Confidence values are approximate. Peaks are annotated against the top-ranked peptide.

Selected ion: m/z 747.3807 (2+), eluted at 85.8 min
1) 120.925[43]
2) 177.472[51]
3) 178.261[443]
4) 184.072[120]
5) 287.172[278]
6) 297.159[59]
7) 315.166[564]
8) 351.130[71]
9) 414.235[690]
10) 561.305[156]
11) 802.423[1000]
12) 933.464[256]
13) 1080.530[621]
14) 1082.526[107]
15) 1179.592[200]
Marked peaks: {"y7": 802.423, "y8 +M": 933.464, "y9 +F": 1080.530, "y10 +V": 1179.592, "b3 +[Carbamyl]-TGL": 315.166, "b4 +V": 414.235, "b5 +F": 561.305, "b2-H2O": 184.072, "b3-H2O": 297.159, "a3": 287.172}
Suggested sequence: [Carbamyl]-TGLVFMPGTIQMR - toss-up
Observed mass: 1492.747 Da

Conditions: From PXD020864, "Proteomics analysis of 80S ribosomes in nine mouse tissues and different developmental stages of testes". The sample comes from Mus musculus. Experimental condition: material: kidney; time: adult; extract: 80S ribosome (monosome) proteins. The digestion used trypsin. The instrument in this experiment was Orbitrap Fusion Lumos; ions were fragmented by HCD.